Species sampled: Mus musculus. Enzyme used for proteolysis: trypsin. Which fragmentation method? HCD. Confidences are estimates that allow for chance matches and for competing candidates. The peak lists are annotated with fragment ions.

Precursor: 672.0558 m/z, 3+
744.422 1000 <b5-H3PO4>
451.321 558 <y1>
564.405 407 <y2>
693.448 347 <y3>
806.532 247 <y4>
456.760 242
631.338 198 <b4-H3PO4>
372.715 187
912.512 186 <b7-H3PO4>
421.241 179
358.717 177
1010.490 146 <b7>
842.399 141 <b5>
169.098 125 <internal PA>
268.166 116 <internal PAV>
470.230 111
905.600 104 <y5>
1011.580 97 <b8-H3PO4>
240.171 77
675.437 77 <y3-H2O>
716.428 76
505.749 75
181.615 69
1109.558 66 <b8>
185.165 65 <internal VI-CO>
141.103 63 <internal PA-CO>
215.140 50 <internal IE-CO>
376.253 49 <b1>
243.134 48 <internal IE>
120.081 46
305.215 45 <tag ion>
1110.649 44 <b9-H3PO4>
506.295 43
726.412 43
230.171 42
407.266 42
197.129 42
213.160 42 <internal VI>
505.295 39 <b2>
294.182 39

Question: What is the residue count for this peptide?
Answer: 13 residues.

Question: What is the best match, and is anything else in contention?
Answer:
1. (tmtpro)-AEGS(ph)LPAVVIEIK(tmtpro) (confidence 99%)

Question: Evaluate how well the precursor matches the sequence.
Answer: By calculation the m/z is 672.0542, which means an error of +2.3 ppm.

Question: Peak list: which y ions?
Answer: y1, y2, y3, y4 and y5.